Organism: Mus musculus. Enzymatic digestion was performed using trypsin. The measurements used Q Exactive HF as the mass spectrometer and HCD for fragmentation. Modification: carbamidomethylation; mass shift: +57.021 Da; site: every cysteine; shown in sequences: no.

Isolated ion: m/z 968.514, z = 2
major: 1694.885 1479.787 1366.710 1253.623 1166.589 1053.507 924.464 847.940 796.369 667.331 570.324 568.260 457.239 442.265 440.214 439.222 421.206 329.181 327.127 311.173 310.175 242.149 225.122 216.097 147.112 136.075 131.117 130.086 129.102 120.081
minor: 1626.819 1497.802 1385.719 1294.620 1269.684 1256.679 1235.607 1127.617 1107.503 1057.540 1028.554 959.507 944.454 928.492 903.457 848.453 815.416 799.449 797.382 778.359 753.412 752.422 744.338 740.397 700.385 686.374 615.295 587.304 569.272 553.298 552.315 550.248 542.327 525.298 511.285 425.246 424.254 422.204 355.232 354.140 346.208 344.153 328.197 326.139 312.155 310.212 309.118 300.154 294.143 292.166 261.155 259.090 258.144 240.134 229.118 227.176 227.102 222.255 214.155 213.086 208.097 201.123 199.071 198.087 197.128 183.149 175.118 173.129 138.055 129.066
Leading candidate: LQSQLLSLEKEVEEYK
How sure: near certain
Molecular formula: C86H142N20O30 | Intensity explained: 75% | Bonds covered: 14 of 15 | Neutral mass: 1935.013 Da
What each peak is:
129.102	y1-H2O
130.086	y1-NH3
136.075	Imm-Y
147.112	y1
173.129	internal LS-CO
198.087	internal QS-H2O
201.123	internal LS
214.155	a2
216.097	internal QS
225.122	b2-NH3
227.176	internal LL
229.118	internal EV
240.134	internal EK-H2O
242.149	b2
258.144	internal EK
259.090	internal EE
292.166	y2-H2O
310.175	y2
311.173	b3-H2O
312.155	b3-NH3
329.181	b3
344.153	internal QSQ
355.232	internal QLL
421.206	y3-H2O
439.222	y3
440.214	b4-NH3
442.265	internal SQLL
457.239	b4
542.327	a5
550.248	y4-H2O
552.315	b5-H2O
553.298	b5-NH3
568.260	y4
570.324	b5
667.331	y5
740.397	y12^2+
752.422	b7-H2O
753.412	b7-NH3
778.359	y6-H2O
796.369	y6
847.940	y14^2+
903.457	y15-NH3^2+
924.464	y7
959.507	precursor-H2O^2+
1053.507	y8
1166.589	y9
1235.607	y10-H2O
1253.623	y10
1366.710	y11
1479.787	y12
1497.802	b13
1694.885	y14